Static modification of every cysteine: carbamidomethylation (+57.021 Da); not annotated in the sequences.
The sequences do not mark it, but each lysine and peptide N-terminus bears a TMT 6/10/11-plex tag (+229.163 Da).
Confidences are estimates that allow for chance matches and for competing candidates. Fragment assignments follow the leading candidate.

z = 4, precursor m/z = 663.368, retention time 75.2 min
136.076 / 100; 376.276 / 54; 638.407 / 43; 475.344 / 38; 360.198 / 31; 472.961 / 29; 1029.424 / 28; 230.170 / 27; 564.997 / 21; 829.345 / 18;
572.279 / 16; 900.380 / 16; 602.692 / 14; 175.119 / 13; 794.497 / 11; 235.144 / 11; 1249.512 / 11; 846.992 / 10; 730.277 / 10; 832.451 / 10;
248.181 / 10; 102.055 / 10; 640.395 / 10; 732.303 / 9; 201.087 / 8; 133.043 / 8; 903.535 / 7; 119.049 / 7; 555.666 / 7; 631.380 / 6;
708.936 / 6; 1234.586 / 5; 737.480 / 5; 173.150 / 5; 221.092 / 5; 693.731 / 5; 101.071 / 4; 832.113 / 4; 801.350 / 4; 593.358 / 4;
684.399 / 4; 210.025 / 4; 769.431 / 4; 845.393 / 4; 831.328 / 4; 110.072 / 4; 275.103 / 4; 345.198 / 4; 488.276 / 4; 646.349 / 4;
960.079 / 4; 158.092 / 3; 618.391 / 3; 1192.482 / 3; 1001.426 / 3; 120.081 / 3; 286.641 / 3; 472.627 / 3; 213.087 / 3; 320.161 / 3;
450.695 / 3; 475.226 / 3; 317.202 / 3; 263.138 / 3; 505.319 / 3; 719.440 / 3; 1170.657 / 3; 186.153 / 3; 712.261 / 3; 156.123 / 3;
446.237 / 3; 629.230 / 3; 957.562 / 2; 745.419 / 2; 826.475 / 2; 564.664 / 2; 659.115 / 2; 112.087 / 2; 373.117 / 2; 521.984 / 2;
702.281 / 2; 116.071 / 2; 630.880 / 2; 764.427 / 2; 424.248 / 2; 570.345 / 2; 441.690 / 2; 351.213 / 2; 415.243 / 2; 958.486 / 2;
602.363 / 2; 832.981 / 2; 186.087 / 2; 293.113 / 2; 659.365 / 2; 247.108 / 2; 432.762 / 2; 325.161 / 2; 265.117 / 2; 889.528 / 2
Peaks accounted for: y(1) +R 175.12 | y(3) +GQ 360.20 | y(4) +D 475.23 | y(5) +P 572.28 | y(5)^2+ 286.64 | y(6) +C 732.30 | y(7) +L 845.39 | y(8) +L 958.49 | y(10) +FE 1234.59 | y(15)^3+ 769.43 | b(1) +D 345.20 | b(6)^2+ 708.94 | b(6)^3+ 472.96 | b(7)^3+ +F 521.98 | b(8)^2+ +E 846.99 | b(8)^3+ 565.00 | b(9)^2+ +L 903.54 | b(9)^3+ 602.69 | b(10)^2+ +L 960.08 | b(11)^3+ +C 693.73 | b(13)^3+ +PD 764.43 | y(1)-17 158.09 | a(1) 317.20 | precursor-17^4+ 659.12 | internal-CPD 373.12 | Imm-Q 101.07 | Imm-E 102.06 | Imm-R-17 112.09 | Imm-F 120.08 | Imm-C(cam) 133.04 | cleaved tag 230.17 | precursor-17^4+ 13C 659.37
Candidates, best first:
1. DLKKEDFELLCPDGQR, probability 99%
Modified residues: only the fixed ones | Elemental formula: C108[13C]12H195N26[15N]3O35S | Theoretical neutral mass: 2649.4405 Da | Explained intensity: 32% | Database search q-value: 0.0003 | From protein: Serotransferrin (INHCA, A0A8C0TKF4) | Protein positions: 630-645 | Observed mass: 2649.443 Da | Residues the ladder does not order: L2-D6, G14-Q15

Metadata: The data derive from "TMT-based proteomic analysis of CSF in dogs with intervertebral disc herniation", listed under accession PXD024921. Material from Canis lupus familiaris was analysed. Enzyme used for proteolysis: trypsin. The measurements were made on Q Exactive Plus.